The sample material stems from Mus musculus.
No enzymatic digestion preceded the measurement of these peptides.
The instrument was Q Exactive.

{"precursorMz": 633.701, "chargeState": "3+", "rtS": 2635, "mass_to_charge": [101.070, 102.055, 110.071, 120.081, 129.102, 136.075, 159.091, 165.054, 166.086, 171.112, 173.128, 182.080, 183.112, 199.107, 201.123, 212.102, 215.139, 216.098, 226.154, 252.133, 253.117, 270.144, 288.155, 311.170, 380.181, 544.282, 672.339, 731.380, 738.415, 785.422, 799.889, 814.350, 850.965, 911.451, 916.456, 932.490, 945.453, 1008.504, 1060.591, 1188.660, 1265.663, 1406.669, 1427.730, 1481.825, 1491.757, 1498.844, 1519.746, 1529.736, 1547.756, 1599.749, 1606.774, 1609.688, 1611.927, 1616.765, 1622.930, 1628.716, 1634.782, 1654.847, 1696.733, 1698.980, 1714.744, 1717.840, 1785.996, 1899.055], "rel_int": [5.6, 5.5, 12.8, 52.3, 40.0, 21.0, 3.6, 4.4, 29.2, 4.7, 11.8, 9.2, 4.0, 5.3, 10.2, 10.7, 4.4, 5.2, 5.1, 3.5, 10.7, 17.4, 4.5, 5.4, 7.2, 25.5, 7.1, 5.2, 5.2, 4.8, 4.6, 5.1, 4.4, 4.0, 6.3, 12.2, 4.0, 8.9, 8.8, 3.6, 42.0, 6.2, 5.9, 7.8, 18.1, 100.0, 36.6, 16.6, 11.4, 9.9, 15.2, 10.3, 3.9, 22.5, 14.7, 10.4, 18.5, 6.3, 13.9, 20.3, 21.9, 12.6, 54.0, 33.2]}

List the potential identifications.
ISSLPNVKKFLQPGSQR
Est. probability: 99%

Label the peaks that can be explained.
544.282 [y5]; 672.339 [y6 +Q]; 785.422 [y7 +L]; 932.490 [y8 +F]; 1060.591 [y9 +K]; 1498.844 [y13]; 1611.927 [y14 +L]; 1785.996 [y16 +SS]; 201.123 [b2 +IS]; 288.155 [b3 +S]; 1481.825 [y13-17]; 183.112 [b2-18]; 270.144 [b3-18]; 173.128 [a2]; 311.170 [internal-PNV]; 101.070 [imm Q]; 120.081 [imm F]

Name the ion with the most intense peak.
The annotation at m/z 1498.844 is y13, which stands for the last 13 residues (PNVKKFLQPGSQR), charge 1+.